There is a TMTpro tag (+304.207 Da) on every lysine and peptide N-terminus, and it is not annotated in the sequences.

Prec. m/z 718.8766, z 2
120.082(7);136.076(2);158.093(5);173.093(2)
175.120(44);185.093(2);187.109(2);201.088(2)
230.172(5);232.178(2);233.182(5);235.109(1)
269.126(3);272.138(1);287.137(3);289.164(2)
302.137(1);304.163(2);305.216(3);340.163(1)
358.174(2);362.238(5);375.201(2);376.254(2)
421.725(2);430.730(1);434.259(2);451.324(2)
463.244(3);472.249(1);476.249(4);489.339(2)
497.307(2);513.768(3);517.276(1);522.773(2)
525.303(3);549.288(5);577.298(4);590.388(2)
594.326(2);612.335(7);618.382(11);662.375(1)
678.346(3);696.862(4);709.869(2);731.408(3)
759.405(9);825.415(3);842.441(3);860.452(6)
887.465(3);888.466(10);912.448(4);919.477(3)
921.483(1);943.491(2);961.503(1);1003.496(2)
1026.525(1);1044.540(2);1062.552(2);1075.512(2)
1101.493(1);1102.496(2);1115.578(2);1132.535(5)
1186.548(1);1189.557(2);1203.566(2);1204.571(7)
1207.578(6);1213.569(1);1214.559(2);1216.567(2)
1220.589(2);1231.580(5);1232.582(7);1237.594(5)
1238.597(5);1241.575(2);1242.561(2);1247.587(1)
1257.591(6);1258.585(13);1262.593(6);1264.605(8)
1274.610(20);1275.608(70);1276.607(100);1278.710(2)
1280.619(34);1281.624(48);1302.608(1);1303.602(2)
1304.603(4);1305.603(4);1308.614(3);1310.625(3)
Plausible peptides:
* GYSFTTTAER | 99%
Modifications: only the fixed ones
Intensity explained: 23%
Bonds covered: 9 of 9
Order not fixed by the main ion series: none
Matched peaks: 120.082 -> immonium F; 136.076 -> immonium Y; 158.093 -> y1-NH3; 175.120 -> y1; 287.137 -> y2-NH3; 302.137 -> TAE internal; 304.163 -> y2; 305.216 -> tag ion; 358.174 -> y3-NH3; 362.238 -> b1; 375.201 -> y3; 476.249 -> y4; 497.307 -> a2; 525.303 -> b2; 577.298 -> y5; 594.326 -> b3-H2O; 612.335 -> b3; 678.346 -> y6; 709.869 -> prec-H2O 2+; 731.408 -> a4; 759.405 -> b4; 825.415 -> y7; 842.441 -> b5-H2O; 860.452 -> b5; 912.448 -> y8; 943.491 -> b6-H2O; 961.503 -> b6; 1044.540 -> b7-H2O; 1062.552 -> b7; 1075.512 -> y9; 1115.578 -> b8-H2O

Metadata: This sample is of Mus musculus origin. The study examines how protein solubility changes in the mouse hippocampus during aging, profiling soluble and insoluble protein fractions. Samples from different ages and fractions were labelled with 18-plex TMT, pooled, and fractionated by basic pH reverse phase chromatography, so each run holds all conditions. Enzyme: trypsin. The fragmentation method was HCD, and the measurements were made on Orbitrap Exploris 480.